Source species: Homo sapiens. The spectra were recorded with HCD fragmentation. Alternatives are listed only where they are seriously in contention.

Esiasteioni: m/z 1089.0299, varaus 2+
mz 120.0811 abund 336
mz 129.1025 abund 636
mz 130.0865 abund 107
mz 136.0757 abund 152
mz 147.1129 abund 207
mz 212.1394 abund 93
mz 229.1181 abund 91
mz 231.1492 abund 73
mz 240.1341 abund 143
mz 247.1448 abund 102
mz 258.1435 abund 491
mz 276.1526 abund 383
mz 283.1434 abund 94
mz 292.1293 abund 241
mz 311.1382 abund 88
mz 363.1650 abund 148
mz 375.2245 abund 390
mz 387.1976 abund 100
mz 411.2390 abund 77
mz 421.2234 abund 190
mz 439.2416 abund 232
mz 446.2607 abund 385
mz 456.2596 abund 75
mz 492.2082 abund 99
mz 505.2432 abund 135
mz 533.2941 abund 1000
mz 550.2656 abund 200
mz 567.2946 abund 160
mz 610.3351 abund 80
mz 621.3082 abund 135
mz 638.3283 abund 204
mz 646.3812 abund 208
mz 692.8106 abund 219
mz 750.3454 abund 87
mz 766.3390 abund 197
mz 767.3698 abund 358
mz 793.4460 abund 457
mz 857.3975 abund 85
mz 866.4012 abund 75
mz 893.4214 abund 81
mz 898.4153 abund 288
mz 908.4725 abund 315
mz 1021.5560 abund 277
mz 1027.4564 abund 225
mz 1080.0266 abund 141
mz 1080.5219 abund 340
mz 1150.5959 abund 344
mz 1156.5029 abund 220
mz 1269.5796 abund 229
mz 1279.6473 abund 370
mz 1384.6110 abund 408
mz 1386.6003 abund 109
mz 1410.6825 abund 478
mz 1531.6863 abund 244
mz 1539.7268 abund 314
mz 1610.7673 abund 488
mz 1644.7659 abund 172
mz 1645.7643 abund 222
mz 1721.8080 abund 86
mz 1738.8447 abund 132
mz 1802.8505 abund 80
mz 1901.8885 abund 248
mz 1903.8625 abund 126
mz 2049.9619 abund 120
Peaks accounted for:
| m/z | ion |
|---|---|
| 147.1129 | y1 |
| 276.1526 | y2 |
| 375.2245 | y3 |
| 446.2607 | y4 |
| 533.2941 | y5 |
| 646.3812 | y6 |
| 793.4460 | y7 |
| 908.4725 | y8 |
| 1021.5560 | y9 |
| 1150.5959 | y10 |
| 1279.6473 | y11 |
| 1410.6825 | y12 |
| 1539.7268 | y13 |
| 1610.7673 | y14 |
| 1738.8447 | y15 |
| 439.2416 | b3 |
| 567.2946 | b4 |
| 638.3283 | b5 |
| 767.3698 | b6 |
| 898.4153 | b7 |
| 1027.4564 | b8 |
| 1156.5029 | b9 |
| 1269.5796 | b10 |
| 1384.6110 | b11 |
| 692.8106 | b11(2+) |
| 1531.6863 | b12 |
| 766.3390 | b12(2+) |
| 1644.7659 | b13 |
| 866.4012 | b14(2+) |
| 1802.8505 | b15 |
| 1901.8885 | b16 |
| 129.1025 | y1-H2O |
| 130.0865 | y1-NH3 |
| 258.1435 | y2-H2O |
| 1721.8080 | y15-NH3 |
| 421.2234 | b3-H2O |
| 550.2656 | b4-NH3 |
| 621.3082 | b5-NH3 |
| 750.3454 | b6-NH3 |
| 857.3975 | b14-H2O(2+) |
| 411.2390 | a3 |
| 610.3351 | a5 |
| 1080.0266 | precursor-H2O(2+) |
| 1080.5219 | precursor-NH3(2+) |
| 229.1181 | internal-LD |
| 283.1434 | internal-FY-CO |
| 292.1293 | internal-YQ |
| 311.1382 | internal-FY |
| 363.1650 | internal-YQA |
| 492.2082 | internal-YQAE |
| 120.0811 | immonium F |
| 136.0757 | immonium Y |
| 1645.7643 | b13 13C |
Best hit: KFYQAEMEELDFISAVEK
Chance of being right: 99%
Mods: none; Elemental formula: C99H149N21O32S; Share of listed intensity explained: 92%; Backbone bonds with an ion: 15 of 17; Protein: Serpin B6 (SERPINB6, P35237); Position in protein: 112-129; Species: Homo sapiens; Precursor neutral mass: 2176.045 Da